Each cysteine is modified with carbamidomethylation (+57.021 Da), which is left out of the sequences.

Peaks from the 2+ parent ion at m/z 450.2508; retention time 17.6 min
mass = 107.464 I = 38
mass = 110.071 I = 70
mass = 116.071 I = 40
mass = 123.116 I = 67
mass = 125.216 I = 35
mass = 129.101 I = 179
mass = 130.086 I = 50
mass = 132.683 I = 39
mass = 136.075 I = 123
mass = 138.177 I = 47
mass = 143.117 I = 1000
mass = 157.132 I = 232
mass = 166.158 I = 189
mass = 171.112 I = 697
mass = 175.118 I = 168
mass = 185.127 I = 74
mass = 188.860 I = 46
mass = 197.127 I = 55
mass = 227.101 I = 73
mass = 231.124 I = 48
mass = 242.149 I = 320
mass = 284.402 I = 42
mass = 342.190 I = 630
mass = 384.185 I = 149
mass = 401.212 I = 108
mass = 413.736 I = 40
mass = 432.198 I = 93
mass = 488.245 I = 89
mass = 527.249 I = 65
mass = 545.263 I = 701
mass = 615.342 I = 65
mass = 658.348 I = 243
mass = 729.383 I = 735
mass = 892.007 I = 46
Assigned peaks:
ion	m/z
y1 +R	175.12
y3 +PE	401.21
y4 +S	488.25
y5 +G	545.26
y6 +L	658.35
y7 +A	729.38
b2 +AV	171.11
b3 +A	242.15
y3-NH3	384.19
y5-H2O	527.25
a2	143.12
internal AL-CO	157.13
internal AL	185.13
internal PE	227.10
First choice: AVALGSPER
ID confidence: 99%
Modifications: none
Chemical formula: C38H66N12O13
Calculated mass: 898.4872 Da
Mass error: -0.2 ppm
Bond coverage: 6 of 8
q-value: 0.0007
From protein: V-type proton ATPase catalytic subunit A (DASC09_012880, A0AAV5QGJ1)
Residues: 399-407
Neutral mass: 898.487 Da
Order not fixed by the main ion series: A1-V2, P7-E8

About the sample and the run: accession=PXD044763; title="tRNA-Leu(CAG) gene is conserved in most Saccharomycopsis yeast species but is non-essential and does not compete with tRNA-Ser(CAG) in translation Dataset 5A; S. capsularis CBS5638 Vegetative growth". The sample was prepared from Saccharomycopsis capsularis. Experimental condition: strain: CBS5638; material: cells; time: 3 days (vegetative growth); medium: YPD agar. The protein sample was treated with trypsin for digestion. Fragmentation by HCD; spectra measured on Q Exactive.